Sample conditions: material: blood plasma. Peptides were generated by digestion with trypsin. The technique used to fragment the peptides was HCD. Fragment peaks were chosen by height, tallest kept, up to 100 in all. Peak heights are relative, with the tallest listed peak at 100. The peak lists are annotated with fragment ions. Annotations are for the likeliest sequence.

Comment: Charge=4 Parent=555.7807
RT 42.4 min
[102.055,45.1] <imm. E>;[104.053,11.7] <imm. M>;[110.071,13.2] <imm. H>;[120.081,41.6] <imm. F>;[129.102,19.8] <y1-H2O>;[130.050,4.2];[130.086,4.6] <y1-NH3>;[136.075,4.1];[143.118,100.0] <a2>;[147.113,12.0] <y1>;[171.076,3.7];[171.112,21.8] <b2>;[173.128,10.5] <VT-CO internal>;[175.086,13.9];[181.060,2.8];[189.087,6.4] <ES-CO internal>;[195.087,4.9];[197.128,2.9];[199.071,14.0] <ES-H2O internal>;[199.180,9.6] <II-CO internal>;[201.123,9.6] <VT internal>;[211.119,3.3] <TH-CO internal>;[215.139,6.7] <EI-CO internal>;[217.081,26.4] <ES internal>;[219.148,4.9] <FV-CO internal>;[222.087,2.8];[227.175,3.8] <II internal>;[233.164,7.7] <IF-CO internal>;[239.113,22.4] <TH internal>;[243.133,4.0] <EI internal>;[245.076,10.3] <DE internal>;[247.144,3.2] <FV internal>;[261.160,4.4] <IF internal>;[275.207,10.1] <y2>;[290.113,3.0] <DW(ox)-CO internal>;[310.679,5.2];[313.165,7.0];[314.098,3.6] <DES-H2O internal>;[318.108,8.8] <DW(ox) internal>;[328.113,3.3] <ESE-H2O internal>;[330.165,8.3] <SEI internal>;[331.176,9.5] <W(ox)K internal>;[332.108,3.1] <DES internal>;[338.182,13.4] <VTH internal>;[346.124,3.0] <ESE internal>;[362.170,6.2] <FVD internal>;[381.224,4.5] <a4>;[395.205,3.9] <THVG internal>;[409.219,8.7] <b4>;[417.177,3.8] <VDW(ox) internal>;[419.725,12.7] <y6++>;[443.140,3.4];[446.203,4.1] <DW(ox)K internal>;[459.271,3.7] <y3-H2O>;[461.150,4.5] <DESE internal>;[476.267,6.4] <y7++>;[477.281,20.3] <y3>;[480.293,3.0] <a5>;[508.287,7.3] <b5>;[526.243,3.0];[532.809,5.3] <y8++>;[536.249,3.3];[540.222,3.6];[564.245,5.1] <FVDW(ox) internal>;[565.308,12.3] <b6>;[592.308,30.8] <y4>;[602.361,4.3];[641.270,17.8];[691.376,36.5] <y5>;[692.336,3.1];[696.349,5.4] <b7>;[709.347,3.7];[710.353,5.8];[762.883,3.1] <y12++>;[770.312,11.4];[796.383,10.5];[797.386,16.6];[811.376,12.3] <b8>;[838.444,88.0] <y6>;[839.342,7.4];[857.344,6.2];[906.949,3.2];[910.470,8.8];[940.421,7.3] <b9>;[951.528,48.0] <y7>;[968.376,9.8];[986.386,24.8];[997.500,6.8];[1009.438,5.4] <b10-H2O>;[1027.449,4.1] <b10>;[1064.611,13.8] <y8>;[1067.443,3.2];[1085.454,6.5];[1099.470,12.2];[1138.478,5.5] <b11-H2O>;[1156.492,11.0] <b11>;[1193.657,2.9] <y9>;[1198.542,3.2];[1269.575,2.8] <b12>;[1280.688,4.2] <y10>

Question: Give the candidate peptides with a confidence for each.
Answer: AVTHVGMDESEIIFVDW(ox)KK - 90%

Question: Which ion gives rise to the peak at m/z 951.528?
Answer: Peak at m/z 951.528, assigned y7: the last 7 residues (IFVDWKK), charge 1+.

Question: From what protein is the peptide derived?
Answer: Alpha-1-acid glycoprotein 2 (Orm2, P07361), residues 163 to 181 (shared; other genes: 2).